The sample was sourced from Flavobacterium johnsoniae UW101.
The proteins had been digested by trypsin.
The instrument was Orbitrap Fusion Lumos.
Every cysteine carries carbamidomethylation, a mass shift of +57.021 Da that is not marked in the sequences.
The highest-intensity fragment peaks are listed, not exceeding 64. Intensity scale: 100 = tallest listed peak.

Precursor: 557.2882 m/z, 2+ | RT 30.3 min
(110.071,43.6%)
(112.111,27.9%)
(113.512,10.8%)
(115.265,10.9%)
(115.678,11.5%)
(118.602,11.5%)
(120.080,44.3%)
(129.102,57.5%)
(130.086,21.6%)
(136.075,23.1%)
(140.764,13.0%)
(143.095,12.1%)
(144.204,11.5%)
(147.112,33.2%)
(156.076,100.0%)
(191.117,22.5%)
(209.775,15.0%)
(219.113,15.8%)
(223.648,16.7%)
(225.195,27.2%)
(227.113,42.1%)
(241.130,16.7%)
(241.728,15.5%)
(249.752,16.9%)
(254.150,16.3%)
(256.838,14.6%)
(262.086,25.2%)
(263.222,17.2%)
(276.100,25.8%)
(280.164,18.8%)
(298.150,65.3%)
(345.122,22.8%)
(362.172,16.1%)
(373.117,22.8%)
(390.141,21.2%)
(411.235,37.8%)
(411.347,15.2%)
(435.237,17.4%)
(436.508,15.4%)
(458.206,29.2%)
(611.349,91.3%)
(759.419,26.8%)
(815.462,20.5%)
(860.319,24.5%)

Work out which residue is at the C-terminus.
That is histidine (H).

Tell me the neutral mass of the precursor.
Neutral mass = 2 × (m/z − 1.00728) = 1112.562 Da.

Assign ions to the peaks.
y1 +H (156.076), y2 +A (227.113), y3 +A (298.150), y4 +I (411.235), y6 +TV (611.349), b3 +AGM(ox) (276.100), b4 +N (390.141), b4-NH3 (373.117), imm(H) (110.071)

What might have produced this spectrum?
{"AGM(ox)NITVIAAH": "99%"}

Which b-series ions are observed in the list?
b3 and b4.

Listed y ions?
y1, y2, y3, y4 and y6.